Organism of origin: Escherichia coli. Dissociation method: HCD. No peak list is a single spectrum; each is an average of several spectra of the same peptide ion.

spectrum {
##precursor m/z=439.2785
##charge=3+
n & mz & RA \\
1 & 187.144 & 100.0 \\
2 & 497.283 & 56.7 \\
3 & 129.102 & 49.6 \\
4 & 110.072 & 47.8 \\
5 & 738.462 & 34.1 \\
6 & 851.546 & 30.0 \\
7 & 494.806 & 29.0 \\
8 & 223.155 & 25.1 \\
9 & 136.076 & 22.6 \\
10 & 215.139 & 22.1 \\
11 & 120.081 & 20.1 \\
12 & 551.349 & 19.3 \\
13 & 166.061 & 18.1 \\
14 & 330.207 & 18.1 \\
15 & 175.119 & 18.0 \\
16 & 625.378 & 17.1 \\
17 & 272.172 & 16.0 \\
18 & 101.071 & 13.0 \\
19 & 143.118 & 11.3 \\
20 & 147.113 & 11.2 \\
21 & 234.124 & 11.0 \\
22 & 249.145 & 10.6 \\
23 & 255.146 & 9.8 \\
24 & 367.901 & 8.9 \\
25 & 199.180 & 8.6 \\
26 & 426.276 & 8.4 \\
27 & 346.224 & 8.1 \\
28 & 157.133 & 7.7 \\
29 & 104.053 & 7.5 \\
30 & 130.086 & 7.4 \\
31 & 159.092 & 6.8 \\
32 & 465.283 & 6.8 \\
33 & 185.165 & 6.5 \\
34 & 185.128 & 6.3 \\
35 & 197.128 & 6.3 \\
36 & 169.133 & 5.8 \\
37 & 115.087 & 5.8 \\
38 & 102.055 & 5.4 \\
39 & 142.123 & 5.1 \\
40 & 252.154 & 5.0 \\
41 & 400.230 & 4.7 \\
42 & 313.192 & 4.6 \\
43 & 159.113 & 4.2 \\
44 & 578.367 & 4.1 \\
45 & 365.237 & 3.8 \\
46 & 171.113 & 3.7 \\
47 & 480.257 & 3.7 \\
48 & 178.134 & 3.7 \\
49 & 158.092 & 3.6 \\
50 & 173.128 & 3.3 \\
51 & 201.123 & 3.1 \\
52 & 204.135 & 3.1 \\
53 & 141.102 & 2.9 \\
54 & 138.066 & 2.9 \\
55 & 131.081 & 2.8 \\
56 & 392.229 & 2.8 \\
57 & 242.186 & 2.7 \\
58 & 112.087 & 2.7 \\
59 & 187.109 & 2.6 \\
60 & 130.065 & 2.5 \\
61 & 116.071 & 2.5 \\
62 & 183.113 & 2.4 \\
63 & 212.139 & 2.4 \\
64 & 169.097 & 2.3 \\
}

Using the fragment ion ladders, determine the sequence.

The precursor ion at m/z 439.2785 carries charge 3+, so its neutral mass is 1314.814 Da.

Reading from the C-terminal end, the y series starts at water plus a proton (19.018):
y1 175.119: +156.101 = R
y2 272.172: +97.053 = P
y3 400.230: +128.058 = Q
y4 497.283: +97.053 = P
y5 625.378: +128.095 = K
y6 738.462: +113.084 = L/I
y7 851.546: +113.084 = L/I
The last y ion falls 464.27 short of MH+, which corresponds to a stretch of undetermined residues

Stepping through the b ions from the N-terminus, beginning from a proton (1.007):
b2 215.139: +214.132 = a gap that could be L/I + T
b4 465.283: +250.144 = a gap that could be H + L/I
b5 578.367: +113.084 = L/I

Sequence with mass gaps: [gap 214.132][gap 250.144]LLKPQPR. Leu and Ile weigh the same, so both are written L.

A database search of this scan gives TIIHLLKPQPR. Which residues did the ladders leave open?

TI accounts for the 214.132 gap (calc. 214.132).
IH accounts for the 250.144 gap (calc. 250.143).
The whole peptide comes to 1314.814 Da, against 1314.814 measured.

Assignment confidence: confident, 99%
Interpreted peaks: a2 = 187.14; y4 = 497.28; H immonium = 110.07; y6 = 738.46; y7 = 851.55; y8++ = 494.81; b2 = 215.14; y9++ = 551.35; y8+++ = 330.21; y1 = 175.12; y5 = 625.38; y2 = 272.17; Q immonium = 101.07; y4++ = 249.15; y2-NH3 = 255.15; y9+++ = 367.90; y7++ = 426.28; b4 = 465.28; b2-H2O = 197.13; y3 = 400.23; y5++ = 313.19; b5 = 578.37; y4-NH3 = 480.26; y1-NH3 = 158.09; internal LK = 242.19; R-NH3 immonium = 112.09